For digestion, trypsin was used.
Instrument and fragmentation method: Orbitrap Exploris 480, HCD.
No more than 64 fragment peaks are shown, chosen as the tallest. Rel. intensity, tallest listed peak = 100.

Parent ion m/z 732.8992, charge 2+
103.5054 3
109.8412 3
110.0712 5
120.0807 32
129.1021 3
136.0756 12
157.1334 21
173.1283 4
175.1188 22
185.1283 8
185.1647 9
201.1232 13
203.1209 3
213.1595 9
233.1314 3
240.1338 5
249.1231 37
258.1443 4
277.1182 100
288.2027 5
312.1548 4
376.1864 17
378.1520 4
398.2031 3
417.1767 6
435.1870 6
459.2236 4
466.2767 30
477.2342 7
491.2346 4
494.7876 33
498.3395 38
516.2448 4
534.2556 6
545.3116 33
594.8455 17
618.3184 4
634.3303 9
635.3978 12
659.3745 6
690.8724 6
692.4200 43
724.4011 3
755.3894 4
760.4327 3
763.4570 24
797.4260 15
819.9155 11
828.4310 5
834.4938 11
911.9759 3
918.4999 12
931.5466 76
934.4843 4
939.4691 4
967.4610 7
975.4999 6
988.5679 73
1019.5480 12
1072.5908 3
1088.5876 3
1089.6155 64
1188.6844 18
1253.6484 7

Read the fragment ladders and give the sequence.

The neutral mass is 1463.784 Da for the 2+ precursor at m/z 732.8992.

y ladder, starting at 19.018 for water plus a proton, read from the C-terminus:
y1 175.1188: +156.1010 = R
y2 288.2027: +113.0839 = L/I
y4 498.3395: +210.1368 = tentatively L/I + P, order unknown
y5 635.3978: +137.0583 = H
y6 692.4200: +57.0222 = G
y7 763.4570: +71.0370 = A
y8 834.4938: +71.0368 = A
y9 931.5466: +97.0528 = P
y10 988.5679: +57.0213 = G
y11 1089.6155: +101.0476 = T
y12 1188.6844: +99.0689 = V
Going from the last y ion to the whole peptide (MH+): 276.11 = tentatively E + F, order unknown

b series read N-terminus first; origin at a proton (1.007):
b2 277.1182: +276.1109 = tentatively E + F, order unknown
b3 376.1864: +99.0682 = V
b4 477.2342: +101.0478 = T
b5 534.2556: +57.0214 = G
b? 967.4610: +433.2054 = a gap (residues unknown)

Sequence with mass gaps: [gap 276.1109]VTGPAAGH[gap 210.1368]LR. I and L are not distinguished.

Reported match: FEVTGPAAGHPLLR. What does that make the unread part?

- FE: calculated 276.111, observed 276.1109
- PL: calculated 210.137, observed 210.1368
Calculated mass 1463.788 Da; observed 1463.784 Da.

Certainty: 0.99
Peaks accounted for: 175.1188 y1 | 288.2027 y2 | 498.3395 y4 | 635.3978 y5 | 692.4200 y6 | 763.4570 y7 | 834.4938 y8 | 931.5466 y9 | 466.2767 y9^2 | 988.5679 y10 | 494.7876 y10^2 | 1089.6155 y11 | 545.3116 y11^2 | 1188.6844 y12 | 594.8455 y12^2 | 277.1182 b2 | 376.1864 b3 | 477.2342 b4 | 534.2556 b5 | 967.4610 b10 | 1072.5908 y11-NH3 | 459.2236 b4-H2O | 516.2448 b5-H2O | 249.1231 a2 | 939.4691 a10 | 173.1283 VT-CO internal | 201.1232 VT internal | 240.1338 PAA internal | 258.1443 VTG internal | 110.0712 immonium H | 120.0807 immonium F